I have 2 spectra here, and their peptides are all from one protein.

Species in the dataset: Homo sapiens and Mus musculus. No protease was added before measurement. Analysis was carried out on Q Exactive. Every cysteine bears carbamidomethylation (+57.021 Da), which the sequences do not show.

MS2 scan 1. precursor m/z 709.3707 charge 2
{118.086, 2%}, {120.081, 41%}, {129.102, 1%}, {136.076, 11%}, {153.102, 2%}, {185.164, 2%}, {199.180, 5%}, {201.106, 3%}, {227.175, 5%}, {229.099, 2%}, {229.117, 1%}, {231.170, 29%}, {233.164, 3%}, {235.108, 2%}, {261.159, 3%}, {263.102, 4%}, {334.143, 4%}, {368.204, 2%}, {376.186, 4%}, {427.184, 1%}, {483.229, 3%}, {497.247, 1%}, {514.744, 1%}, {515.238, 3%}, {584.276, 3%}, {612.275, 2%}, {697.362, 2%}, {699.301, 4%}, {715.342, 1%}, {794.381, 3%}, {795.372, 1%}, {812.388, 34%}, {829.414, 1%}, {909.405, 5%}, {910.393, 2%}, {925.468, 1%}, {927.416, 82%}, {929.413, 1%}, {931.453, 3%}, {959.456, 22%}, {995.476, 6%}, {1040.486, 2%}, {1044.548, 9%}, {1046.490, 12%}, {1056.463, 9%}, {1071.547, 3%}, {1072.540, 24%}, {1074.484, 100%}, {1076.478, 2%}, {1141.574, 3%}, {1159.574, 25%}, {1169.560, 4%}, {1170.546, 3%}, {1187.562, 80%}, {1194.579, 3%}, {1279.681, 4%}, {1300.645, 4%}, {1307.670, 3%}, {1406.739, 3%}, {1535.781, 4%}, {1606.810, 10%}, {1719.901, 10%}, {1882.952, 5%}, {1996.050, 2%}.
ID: DPNRESLDFLLV [99%]
Identified fragments: y1 = 118.086; y2 = 231.170; b4 = 483.229; b5 = 612.275; b6 = 699.301; b7 = 812.388; b8 = 927.416; b9 = 1074.484; b10 = 1187.562; b11 = 1300.645; b7-H2O = 794.381; b7-NH3 = 795.372; b8-H2O = 909.405; b8-NH3 = 910.393; b9-H2O = 1056.463; b10-H2O = 1169.560; b10-NH3 = 1170.546; a5 = 584.276; a9 = 1046.490; a10 = 1159.574; LL-CO internal = 199.180; LL internal = 227.175; LD internal = 229.117; FL-CO internal = 233.164; DF-CO internal = 235.108; FL internal = 261.159; DF internal = 263.102; PNR internal = 368.204; LDF internal = 376.186; PNRE internal = 497.247; PNRESL internal = 697.362; imm F = 120.081

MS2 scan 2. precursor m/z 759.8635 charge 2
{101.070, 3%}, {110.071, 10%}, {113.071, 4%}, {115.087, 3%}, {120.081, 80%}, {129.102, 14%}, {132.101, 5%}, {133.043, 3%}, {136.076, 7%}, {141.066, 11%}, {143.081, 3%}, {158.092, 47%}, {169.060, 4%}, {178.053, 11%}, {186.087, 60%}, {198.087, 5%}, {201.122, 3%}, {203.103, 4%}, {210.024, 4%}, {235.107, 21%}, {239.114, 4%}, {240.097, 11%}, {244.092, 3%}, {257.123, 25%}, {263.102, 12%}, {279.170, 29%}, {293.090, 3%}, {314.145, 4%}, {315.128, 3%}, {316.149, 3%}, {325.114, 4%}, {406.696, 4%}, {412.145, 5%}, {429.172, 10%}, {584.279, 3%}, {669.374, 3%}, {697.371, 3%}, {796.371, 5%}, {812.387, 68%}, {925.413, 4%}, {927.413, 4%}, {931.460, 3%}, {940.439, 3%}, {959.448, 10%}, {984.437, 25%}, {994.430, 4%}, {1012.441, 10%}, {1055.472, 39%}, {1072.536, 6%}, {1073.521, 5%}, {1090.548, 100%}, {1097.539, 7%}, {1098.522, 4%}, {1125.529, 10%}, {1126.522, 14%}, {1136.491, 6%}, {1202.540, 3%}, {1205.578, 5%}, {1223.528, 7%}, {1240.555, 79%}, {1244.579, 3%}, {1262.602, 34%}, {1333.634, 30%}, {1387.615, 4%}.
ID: NAAGDPNRESLDFL [99%]
Identified fragments: y1 = 132.101; y2 = 279.170; y9 = 1090.548; y10 = 1205.578; y11 = 1262.602; y12 = 1333.634; b2 = 186.087; b3 = 257.123; b4 = 314.145; b5 = 429.172; b8 = 796.371; b9 = 925.413; b10 = 1012.441; b11 = 1125.529; b12 = 1240.555; b13 = 1387.615; y9-H2O = 1072.536; y9-NH3 = 1073.521; y11-H2O = 1244.579; b2-NH3 = 169.060; b3-H2O = 239.114; b3-NH3 = 240.097; b5-NH3 = 412.145; b10-H2O = 994.430; b12-NH3 = 1223.528; a2 = 158.092; AA-CO internal = 115.087; AA internal = 143.081; SL internal = 201.122; DF-CO internal = 235.107; AGD internal = 244.092; DF internal = 263.102; AAGD internal = 315.128; SLD internal = 316.149; PNRES internal = 584.279; imm F = 120.081

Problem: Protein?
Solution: Islet amyloid polypeptide (Iapp, P12968, Mus musculus).

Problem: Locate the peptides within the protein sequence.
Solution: NAAGDPNRESLDFL (78-91), DPNRESLDFLLV (82-93).

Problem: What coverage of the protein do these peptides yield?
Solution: Coverage = 16/93 residues = 17%.